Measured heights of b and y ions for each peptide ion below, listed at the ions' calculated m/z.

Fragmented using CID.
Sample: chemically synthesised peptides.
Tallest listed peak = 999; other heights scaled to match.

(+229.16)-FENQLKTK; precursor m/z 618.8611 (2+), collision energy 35
248.160	50	y2
376.255	839	y3
377.239	140	b1
489.340	999	y4
506.281	430	b2
545.808	20	b7(2+)
731.441	120	y6
748.383	909	b4
860.484	70	y7
861.467	509	b5
989.562	10	b6
1090.609	10	b7

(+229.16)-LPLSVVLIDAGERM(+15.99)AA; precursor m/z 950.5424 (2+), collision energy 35
343.254	258	b1
440.307	21	b2
464.229	32	y4
553.391	64	b3
640.423	140	b4
650.293	32	y6
721.330	601	y7
739.492	193	b5
779.419	11	y15(2+)
796.982	150	b13(2+)
836.357	107	y8
838.560	344	b6
870.500	32	b14(2+)
906.019	43	b15(2+)
949.441	11	y9
951.644	193	b7
1062.525	129	y10
1064.728	236	b8
1161.593	150	y11
1179.755	999	b9
1250.792	86	b10
1260.662	54	y12
1307.814	21	b11
1347.694	75	y13
1436.856	86	b12
1460.778	21	y14
1557.830	784	y15

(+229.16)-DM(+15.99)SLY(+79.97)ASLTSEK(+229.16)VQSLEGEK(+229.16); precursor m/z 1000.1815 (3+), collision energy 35
345.197	420	b1
346.195	40	y4(2+)
376.276	519	y1
402.737	30	y5(2+)
446.253	30	y6(2+)
492.233	180	b2
505.318	60	y2
510.282	40	y7(2+)
559.816	70	y8(2+)
562.340	759	y3
579.265	130	b3
691.382	509	y4
692.349	230	b4
738.445	619	y9(2+)
802.967	220	y10(2+)
804.466	400	y5
846.483	659	y11(2+)
891.498	559	y6
897.006	729	y12(2+)
935.378	999	b5
940.959	509	b12(2+)
953.549	490	y13(2+)
990.494	729	b13(2+)
1006.415	80	b6
1019.557	420	y7
1032.583	300	y15(2+)
1054.523	330	b14(2+)
1093.447	70	b7
1098.039	100	b15(2+)
1118.625	310	y8
1154.581	320	b16(2+)
1206.531	50	b8
1210.640	490	y17(2+)
1219.102	410	b17(2+)
1247.613	140	b18(2+)
1254.156	460	y18(2+)
1307.579	70	b9
1312.134	200	b19(2+)
1327.674	589	y19(2+)
1394.611	60	b10
1475.883	70	y9
1523.654	70	b11
1604.926	20	y10
1691.958	60	y11
1793.006	20	y12

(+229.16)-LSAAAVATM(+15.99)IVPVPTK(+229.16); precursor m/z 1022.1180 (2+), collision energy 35
343.254	20	b1
376.276	70	y1
430.286	30	b2
477.323	20	y2
501.323	60	b3
572.361	140	b4
574.376	799	y3
615.870	20	y9(2+)
643.398	260	b5
673.445	30	y4
742.466	360	b6
770.497	999	y5
771.960	310	y13(2+)
813.503	260	b7
869.566	270	y6
914.551	160	b8
982.650	130	y7
1061.586	100	b9
1129.685	50	y8
1174.670	270	b10
1230.733	100	y9
1273.739	639	b11
1301.770	150	y10
1400.839	40	y11
1469.860	220	b13
1471.876	50	y12
1542.913	10	y13
1667.960	10	b15
1700.982	10	y15

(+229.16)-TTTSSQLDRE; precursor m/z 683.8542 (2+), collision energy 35
304.162	306	y2
331.218	93	b1
374.185	13	y6(2+)
417.701	213	y7(2+)
419.188	53	y3
432.266	80	b2
518.749	80	y9(2+)
532.273	80	y4
533.313	120	b3
610.328	999	b9(2+)
620.345	559	b4
660.331	133	y5
707.377	80	b5
747.363	40	y6
834.395	80	y7
835.436	213	b6
935.443	133	y8
948.520	133	b7
1036.491	160	y9
1063.547	546	b8

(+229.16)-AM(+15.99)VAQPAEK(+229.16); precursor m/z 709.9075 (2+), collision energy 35
301.207	100	b1
376.276	300	y1
401.237	10	y5(2+)
448.243	120	b2
486.290	10	y7(2+)
505.318	90	y2
547.311	150	b3
559.807	30	y8(2+)
576.355	80	y3
618.348	160	b4
673.408	999	y4
746.407	470	b5
801.467	120	y5
872.504	280	y6
914.497	40	b7
971.572	110	y7
1043.539	230	b8
1118.608	80	y8

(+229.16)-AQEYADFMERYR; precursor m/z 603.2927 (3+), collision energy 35
175.119	20	y1
247.645	150	y3(2+)
301.207	40	b1
338.182	70	y2
377.687	30	y5(2+)
429.266	70	b2
451.221	999	y6(2+)
494.283	30	y3
508.735	30	y7(2+)
544.253	20	y8(2+)
558.308	320	b3
623.326	20	y4
625.785	250	y9(2+)
690.306	20	y10(2+)
721.372	130	b4
735.848	180	b10(2+)
754.366	60	y5
792.409	60	b5
817.380	160	b11(2+)
901.435	40	y6
907.436	679	b6
1054.504	40	b7
1314.587	40	b9

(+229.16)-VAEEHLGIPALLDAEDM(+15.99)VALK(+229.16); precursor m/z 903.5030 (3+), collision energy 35
329.239	92	b1
330.236	37	y4(2+)
376.276	980	y1
398.214	166	b5(2+)
400.276	130	b2
403.754	55	y5(2+)
454.756	92	b6(2+)
461.267	37	y6(2+)
483.266	351	b7(2+)
489.360	574	y2
525.789	185	y7(2+)
529.318	222	b3
539.808	518	b8(2+)
560.397	592	y3
561.307	166	y8(2+)
588.335	204	b9(2+)
618.821	130	y9(2+)
623.853	74	b10(2+)
658.361	389	b4
659.465	351	y4
675.363	130	y10(2+)
680.395	592	b11(2+)
731.905	148	y11(2+)
736.937	74	b12(2+)
767.423	222	y12(2+)
794.451	870	b13(2+)
795.420	296	b5
806.501	296	y5
815.950	370	y13(2+)
829.969	426	b14(2+)
872.492	999	y14(2+)
894.491	851	b15(2+)
908.504	148	b6
921.528	333	y6
952.004	481	b16(2+)
957.545	185	y16(2+)
965.525	240	b7
1026.074	537	y17(2+)
1050.570	370	y7
1075.056	537	b18(2+)
1078.609	999	b8
1090.595	240	y18(2+)
1110.575	555	b19(2+)
1121.607	296	y8
1155.117	74	y19(2+)
1167.117	925	b20(2+)
1175.662	166	b9
1190.635	92	y20(2+)
1236.634	351	y9
1246.699	92	b10
1349.718	222	y10
1359.783	37	b11
1462.802	148	y11
1472.867	37	b12
1533.840	37	y12
1587.894	37	b13
1630.892	296	y13

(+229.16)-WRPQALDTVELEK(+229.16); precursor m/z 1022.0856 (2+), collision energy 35
376.276	200	y1
416.250	40	b1
505.318	90	y2
531.798	20	y7(2+)
548.809	30	b7(2+)
572.351	110	b2
599.333	10	b8(2+)
618.402	220	y3
648.867	20	b9(2+)
713.388	80	b10(2+)
747.445	100	y4
769.930	40	b11(2+)
797.462	40	b4
814.464	30	y12(2+)
834.451	60	b12(2+)
846.513	40	y5
868.499	30	b5
947.561	809	y6
981.583	130	b6
1062.588	70	y7
1096.610	999	b7
1175.672	30	y8
1197.658	30	b8
1246.709	40	y9
1296.726	50	b9
1425.769	180	b10
1471.821	200	y11
1538.853	50	b11
1667.895	170	b12